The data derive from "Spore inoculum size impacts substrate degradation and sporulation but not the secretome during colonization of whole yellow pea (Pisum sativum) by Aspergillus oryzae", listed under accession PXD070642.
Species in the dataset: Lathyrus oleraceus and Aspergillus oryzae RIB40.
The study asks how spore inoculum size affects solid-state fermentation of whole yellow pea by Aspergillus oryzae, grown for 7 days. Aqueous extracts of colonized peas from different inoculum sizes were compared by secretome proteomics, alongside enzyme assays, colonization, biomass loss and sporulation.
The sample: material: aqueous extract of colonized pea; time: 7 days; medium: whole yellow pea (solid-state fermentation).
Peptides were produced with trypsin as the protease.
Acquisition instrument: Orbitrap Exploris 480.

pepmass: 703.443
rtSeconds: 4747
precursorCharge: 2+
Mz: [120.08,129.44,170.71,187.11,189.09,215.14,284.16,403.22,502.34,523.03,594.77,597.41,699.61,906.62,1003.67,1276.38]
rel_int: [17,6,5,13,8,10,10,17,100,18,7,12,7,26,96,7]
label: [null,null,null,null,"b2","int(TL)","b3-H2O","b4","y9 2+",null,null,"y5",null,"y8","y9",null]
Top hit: STLTPPVLPLIVR
Confidence: 90%
Elemental formula: C66H116N16O17
Theoretical neutral mass: 1404.8704 Da
Explained intensity: 78%
Bonds covered: 4 of 12
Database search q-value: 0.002
Observed mass: 1404.871 Da
Order not shown by the fragments: S1-T2, L3-T4, P6-L8, P9-R13